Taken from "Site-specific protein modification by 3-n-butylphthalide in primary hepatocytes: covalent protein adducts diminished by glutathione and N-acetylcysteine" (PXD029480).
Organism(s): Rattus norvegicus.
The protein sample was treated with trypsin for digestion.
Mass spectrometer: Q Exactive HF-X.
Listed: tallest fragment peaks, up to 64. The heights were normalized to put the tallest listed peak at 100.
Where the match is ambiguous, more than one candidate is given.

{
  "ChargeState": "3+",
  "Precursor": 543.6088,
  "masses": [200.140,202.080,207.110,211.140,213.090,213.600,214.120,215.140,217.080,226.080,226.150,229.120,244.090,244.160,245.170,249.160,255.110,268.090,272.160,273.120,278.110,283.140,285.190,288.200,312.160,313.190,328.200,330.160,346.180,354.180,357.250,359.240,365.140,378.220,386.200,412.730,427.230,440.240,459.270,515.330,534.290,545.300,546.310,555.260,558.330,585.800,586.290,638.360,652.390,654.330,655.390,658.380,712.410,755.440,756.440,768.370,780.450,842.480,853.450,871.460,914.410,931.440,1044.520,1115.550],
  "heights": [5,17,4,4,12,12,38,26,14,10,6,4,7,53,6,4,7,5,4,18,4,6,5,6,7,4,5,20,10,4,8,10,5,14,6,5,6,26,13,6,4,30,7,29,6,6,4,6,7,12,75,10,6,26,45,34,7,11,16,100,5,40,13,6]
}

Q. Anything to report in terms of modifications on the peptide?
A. Nope.

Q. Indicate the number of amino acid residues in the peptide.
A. Peptide length = 16 residues.

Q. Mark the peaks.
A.
- 440.240: y(4)
- 555.260: y(5) +D
- 654.330: y(6) +V
- 768.370: y(7) +N
- 931.440: y(8) +Y
- 1044.520: y(9) +L
- 1115.550: y(10) +A
- 214.120: b(3) +GGV
- 313.190: b(4) +V
- 427.230: b(5) +N
- 914.410: y(8)-NH3
- 285.190: a(4)
- 255.110: NSA-H2O internal
- 272.160: SAL internal
- 273.120: NSA internal
- 386.200: NSAL internal

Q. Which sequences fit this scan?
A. GGVVNSALYNVDAGHR
ID confidence: 0.99
Other possibilities: n/a

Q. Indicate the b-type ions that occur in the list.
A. b3, b4 and b5.

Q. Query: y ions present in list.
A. y4, y5, y6, y7, y8, y9 and y10.